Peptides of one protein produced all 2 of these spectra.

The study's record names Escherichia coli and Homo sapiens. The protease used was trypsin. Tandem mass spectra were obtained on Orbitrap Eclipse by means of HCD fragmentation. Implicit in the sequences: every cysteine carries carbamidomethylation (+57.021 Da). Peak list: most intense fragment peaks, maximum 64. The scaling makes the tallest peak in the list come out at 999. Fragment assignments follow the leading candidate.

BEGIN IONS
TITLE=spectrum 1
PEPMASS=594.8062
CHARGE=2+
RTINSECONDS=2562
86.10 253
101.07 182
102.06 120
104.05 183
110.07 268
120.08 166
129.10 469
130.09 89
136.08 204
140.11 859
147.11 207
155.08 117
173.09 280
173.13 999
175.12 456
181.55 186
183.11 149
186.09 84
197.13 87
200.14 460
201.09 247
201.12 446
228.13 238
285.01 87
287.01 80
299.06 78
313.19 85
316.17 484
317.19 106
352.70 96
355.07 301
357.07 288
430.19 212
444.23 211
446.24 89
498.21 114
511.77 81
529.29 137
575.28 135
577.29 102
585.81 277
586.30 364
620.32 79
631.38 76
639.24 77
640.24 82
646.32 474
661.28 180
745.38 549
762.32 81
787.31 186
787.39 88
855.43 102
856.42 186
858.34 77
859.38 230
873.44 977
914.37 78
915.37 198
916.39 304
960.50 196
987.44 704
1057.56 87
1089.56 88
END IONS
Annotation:
873.44,y8
745.38,y7
316.17,b2
646.32,y6
175.12,y1
585.81,precursor-H2O++
444.23,b3
856.42,y8-NH3
104.05,imm(M)
101.07,imm(Q)
529.29,y9++
575.28,y5
102.06,imm(E)
317.19,y3
855.43,y8-H2O
446.24,y4
1057.56,y9
Call: MK[Propionyl]QVAEEAAR [0.90]

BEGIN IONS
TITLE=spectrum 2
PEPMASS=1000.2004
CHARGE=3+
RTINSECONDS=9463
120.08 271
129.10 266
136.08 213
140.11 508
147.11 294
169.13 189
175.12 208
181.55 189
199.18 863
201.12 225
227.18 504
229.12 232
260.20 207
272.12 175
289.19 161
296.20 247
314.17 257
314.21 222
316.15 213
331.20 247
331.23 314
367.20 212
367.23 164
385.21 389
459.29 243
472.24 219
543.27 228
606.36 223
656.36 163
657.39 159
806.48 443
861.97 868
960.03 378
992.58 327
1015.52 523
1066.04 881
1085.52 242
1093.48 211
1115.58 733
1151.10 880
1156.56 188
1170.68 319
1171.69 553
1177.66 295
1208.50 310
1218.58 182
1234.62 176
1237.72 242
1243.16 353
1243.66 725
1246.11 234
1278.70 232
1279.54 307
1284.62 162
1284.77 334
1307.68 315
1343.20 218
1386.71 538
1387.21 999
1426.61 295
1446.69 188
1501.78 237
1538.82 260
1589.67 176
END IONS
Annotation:
1387.21,y25++ iso1
1066.04,y19++
1151.10,y21++
199.18,a2
1115.58,y20++
1243.66,y22++ iso1
1386.71,y25++
1015.52,y18++
227.18,b2
806.48,y7
385.21,internal-AEK[Propionyl]
1243.16,y22++
992.58,y9
1307.68,y23++
331.23,y3
1177.66,y11
147.11,y1
120.08,imm(F)
129.10,y1-H2O
1538.82,y14
314.17,internal-EK[Propionyl]
296.20,b3-H2O
459.29,y4
1278.70,y12
201.12,internal-LS
606.36,y5
314.21,b3
472.24,internal-SAEK[Propionyl]
1343.20,y24++
136.08,imm(Y)
367.20,internal-AEK[Propionyl]-H2O
260.20,y2
367.23,b4-H2O
Call: LLSAEK[Propionyl]AVTGYRDPYTGQSVSLFQALK [0.90]

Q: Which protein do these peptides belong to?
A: Plectin (PLEC, Q15149, Homo sapiens).